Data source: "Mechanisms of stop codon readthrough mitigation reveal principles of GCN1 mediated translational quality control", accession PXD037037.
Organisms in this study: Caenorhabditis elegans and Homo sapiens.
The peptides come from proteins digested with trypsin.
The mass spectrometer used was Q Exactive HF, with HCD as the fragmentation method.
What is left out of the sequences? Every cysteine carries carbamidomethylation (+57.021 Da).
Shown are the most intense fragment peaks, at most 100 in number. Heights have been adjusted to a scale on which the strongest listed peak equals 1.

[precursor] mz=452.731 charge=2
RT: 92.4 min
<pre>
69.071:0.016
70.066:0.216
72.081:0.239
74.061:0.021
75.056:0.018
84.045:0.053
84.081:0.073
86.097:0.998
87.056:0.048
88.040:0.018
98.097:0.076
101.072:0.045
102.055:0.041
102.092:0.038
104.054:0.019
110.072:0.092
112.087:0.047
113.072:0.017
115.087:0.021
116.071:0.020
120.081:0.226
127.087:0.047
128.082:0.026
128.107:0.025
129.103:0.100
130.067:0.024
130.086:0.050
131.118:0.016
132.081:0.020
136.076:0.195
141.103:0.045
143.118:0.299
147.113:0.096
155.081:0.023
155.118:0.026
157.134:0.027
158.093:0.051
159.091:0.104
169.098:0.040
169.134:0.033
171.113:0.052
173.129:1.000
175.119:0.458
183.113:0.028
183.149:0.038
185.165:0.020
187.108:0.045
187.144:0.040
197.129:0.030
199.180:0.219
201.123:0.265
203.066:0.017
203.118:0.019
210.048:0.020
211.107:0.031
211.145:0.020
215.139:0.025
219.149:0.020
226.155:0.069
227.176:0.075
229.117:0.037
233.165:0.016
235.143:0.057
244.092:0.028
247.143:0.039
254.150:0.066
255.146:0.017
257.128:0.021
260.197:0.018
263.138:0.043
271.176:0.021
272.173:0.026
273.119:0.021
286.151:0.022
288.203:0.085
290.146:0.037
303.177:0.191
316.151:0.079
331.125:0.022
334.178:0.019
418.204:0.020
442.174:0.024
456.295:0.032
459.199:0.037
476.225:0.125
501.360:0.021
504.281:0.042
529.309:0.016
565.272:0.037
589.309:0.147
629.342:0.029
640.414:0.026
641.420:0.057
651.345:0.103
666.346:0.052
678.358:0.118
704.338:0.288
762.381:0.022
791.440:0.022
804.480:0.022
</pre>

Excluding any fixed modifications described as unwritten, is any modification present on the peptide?
No modification to report.

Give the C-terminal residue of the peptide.
Residue: arginine (R).

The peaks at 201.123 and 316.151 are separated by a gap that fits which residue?
Observed 115.028, residue mass 115.027, matched to aspartate (D).

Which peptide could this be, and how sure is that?
#1 SLDIWDR 0.98

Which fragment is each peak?
86.10 L/I immonium, 88.04 D immonium, 112.09 R-NH3 immonium, 158.09 y1-NH3, 159.09 W immonium, 173.13 a2, 175.12 y1, 183.11 b2-H2O, 201.12 b2, 229.12 int LD, 273.12 y2-NH3, 286.15 y4-H2O^2+, 290.15 y2, 316.15 b3, 459.20 y3-NH3, 476.23 y3, 589.31 y4, 704.34 y5

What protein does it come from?
Low-density lipoprotein receptor-related protein (lrp-1, Q04833, Caenorhabditis elegans), residues 2666 to 2672.

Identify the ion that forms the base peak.
That's a2 at m/z 173.129, in other words the first 2 residues (SL), charge 1+, minus CO.